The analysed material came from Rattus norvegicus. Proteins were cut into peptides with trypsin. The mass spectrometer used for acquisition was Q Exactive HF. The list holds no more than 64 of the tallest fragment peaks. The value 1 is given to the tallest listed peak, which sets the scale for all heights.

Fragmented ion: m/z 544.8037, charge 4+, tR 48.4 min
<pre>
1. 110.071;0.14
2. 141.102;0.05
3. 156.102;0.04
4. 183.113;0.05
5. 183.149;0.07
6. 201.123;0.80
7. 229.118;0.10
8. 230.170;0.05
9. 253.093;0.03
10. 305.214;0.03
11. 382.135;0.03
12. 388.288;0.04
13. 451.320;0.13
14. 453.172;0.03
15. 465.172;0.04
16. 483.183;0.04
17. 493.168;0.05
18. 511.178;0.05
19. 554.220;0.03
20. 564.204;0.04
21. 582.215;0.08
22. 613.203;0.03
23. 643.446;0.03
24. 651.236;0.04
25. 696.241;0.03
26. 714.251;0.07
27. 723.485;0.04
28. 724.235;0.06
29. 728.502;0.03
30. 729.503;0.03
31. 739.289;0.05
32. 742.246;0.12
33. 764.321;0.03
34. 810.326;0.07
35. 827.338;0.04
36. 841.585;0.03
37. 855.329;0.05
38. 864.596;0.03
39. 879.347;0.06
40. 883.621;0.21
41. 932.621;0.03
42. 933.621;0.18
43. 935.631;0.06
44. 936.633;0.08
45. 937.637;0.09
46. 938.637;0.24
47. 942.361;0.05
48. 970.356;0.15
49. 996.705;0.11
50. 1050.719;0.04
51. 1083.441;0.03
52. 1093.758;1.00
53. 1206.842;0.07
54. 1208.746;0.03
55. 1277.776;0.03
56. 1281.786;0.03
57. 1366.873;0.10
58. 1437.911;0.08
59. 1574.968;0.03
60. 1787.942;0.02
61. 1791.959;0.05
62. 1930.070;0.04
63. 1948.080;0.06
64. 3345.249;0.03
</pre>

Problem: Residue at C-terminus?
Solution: Lysine (K).

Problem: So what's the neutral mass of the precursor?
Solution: 2175.186 Da, the result of (m/z minus 1.00728) times 4.

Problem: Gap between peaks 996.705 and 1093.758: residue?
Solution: Measured gap 97.053 versus residue mass 97.053: a match to proline (P).

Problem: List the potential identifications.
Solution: DLEEDHAC[Carbamidomethyl]IPIK[TMTpro]K[TMTpro], probability 99%

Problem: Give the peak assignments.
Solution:
110.071,immonium H
201.123,a2
229.118,b2
253.093,int DH
305.214,whole tag
382.135,int EDH
451.320,y1
453.172,int EDHA
511.178,int EEDH
643.446,int PIK[TMTpro]
739.289,b6
810.326,b7
883.621,y2
942.361,a8
970.356,b8
996.705,y3
1083.441,b9
1093.758,y4
1206.842,y5
1366.873,y6
1437.911,y7
1574.968,y8
1930.070,y11-H2O
1948.080,y11